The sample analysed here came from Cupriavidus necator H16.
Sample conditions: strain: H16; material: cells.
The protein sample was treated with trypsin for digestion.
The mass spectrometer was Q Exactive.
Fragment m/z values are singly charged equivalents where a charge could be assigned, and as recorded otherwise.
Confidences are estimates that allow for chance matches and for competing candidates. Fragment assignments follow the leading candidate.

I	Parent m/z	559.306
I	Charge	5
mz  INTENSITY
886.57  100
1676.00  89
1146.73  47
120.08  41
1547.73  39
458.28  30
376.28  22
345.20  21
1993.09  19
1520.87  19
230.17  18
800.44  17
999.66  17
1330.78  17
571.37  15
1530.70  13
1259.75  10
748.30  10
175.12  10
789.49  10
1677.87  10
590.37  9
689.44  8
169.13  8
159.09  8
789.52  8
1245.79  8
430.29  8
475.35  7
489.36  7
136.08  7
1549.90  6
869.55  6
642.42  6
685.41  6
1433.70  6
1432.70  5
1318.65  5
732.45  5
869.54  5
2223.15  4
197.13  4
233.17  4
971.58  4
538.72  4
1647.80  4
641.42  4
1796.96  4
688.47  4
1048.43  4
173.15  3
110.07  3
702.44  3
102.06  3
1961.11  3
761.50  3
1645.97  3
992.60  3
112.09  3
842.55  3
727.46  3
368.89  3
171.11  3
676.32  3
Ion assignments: no ion series assigned
Putative peptide: no reliable match
Neutral mass: 2791.494 Da